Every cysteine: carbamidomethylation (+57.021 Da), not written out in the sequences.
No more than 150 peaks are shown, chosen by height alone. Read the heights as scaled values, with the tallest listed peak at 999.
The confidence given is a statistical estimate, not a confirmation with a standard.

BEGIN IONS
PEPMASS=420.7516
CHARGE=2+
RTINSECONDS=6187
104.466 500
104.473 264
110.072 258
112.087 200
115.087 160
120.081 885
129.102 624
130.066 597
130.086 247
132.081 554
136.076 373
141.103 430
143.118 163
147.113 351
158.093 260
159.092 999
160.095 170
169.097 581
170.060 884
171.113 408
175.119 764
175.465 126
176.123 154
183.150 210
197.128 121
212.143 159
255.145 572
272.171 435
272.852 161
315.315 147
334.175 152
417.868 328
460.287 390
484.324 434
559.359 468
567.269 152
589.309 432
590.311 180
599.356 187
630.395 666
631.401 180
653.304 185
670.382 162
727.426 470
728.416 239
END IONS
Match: LGADVLPR, almost certain
Monoisotopic mass: 839.4865 Da
Error: +2.5 ppm
Bond coverage: 5 of 7
Neutral mass: 839.489 Da
Order taken from the database: L1-G2, V5-L6
Fragment assignments: 175.119: y1, 255.145: y2-NH3, 272.171: y2, 484.324: y4, 171.113: b2, 158.093: y1-NH3, 112.087: imm(R-NH3), 599.356: y5, 143.118: a2, 670.382: y6, 176.123: y1+i

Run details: Taxonomy: Bordetella bronchiseptica. Experimental condition: material: cells; medium: Stainer-Scholte medium. Digestion enzyme: trypsin. MS instrument: Q Exactive.